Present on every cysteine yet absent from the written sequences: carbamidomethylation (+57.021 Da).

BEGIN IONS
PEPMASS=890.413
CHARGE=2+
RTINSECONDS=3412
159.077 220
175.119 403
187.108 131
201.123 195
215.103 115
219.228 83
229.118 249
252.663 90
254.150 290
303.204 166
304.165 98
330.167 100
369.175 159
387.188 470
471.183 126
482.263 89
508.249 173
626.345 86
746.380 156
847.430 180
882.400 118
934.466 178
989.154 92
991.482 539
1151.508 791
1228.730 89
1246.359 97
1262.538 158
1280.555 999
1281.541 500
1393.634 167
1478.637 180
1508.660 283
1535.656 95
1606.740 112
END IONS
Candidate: GTIDIECGSTTNNLER (confidence 99%)
Modifications: only the fixed ones | Formula: C70H118N22O30S | Theoretical neutral mass: 1778.8105 Da | Explained intensity: 72% | Bond coverage: 11 of 15 | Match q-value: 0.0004 | Protein: Glutamate and aspartate transporter subunit periplasmic-binding component of ABC superfamily (gltI, Q1LQI9) | Neutral mass: 1778.811 Da | Residues the ladder does not order: G1-T2, T11-L14
Identified fragments: 175.12 y1, 304.17 y2, 746.38 y6, 847.43 y7, 934.47 y8, 991.48 y9, 1151.51 y10, 1280.56 y11, 1393.63 y12, 1508.66 y13, 159.08 b2, 387.19 b4, 1262.54 y11-H2O, 254.15 b3-H2O, 369.18 b4-H2O, 482.26 b5-H2O, 201.12 int. ID-CO, 229.12 int. ID, 330.17 int. TID

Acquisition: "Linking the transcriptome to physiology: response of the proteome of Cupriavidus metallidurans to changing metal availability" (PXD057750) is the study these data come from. The sample was taken from Cupriavidus metallidurans CH34. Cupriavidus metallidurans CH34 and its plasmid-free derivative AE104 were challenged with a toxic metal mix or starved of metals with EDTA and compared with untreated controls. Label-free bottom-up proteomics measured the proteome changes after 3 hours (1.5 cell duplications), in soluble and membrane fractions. Sample conditions: medium: Tris-buffered mineral salt medium with sodium gluconate. The enzyme used for digestion was trypsin. Fragmentation by HCD; spectra measured on Orbitrap Exploris 480.